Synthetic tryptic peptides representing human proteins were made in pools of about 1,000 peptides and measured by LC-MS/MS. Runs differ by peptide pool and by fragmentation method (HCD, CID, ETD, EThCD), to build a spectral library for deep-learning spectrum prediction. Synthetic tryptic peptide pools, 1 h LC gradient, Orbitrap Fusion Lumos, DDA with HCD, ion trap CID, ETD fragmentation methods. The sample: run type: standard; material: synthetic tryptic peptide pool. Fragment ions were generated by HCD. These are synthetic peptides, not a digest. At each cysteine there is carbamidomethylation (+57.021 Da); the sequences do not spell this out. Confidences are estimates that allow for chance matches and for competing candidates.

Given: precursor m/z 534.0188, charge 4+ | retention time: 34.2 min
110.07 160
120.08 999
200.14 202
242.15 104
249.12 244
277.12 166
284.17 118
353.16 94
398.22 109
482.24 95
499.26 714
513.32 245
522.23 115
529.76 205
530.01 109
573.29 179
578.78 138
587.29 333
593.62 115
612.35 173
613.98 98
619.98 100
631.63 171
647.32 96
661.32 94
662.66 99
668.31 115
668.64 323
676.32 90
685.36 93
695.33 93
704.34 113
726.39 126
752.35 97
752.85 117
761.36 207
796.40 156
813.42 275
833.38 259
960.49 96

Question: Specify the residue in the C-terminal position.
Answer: K (lysine).

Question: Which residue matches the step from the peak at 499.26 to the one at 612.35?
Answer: The observed gap, 113.09, agrees with the residue mass of leucine or isoleucine (L/I), 113.08.

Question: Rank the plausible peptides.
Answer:
1) FEEHGKAFNLFSNITNHK: near certain, 99%

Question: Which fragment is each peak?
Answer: 110.07 immonium H; 120.08 immonium F; 200.14 int KA; 249.12 a2; 277.12 b2; 284.17 y2; 353.16 int TNH; 398.22 y3; 482.24 y4-17; 499.26 y4; 522.23 b9-17^2+; 529.76 p-17^4+; 530.01 p-17^4+ iso1; 578.78 b10-17^2+; 587.29 b10^2+; 612.35 y5; 695.33 b12-18^2+; 704.34 b12^2+; 726.39 y6; 752.35 b13-18^2+; 752.85 b13-17^2+; 761.36 b13^2+; 796.40 y7-17; 813.42 y7; 960.49 y8

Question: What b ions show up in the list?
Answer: b2, b10, b12 and b13.

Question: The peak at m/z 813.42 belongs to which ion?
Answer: Assignment for m/z 813.42: y7, i.e. the last 7 residues (SNITNHK), charge 1+.

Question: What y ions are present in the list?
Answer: y2, y3, y4, y5, y6, y7 and y8.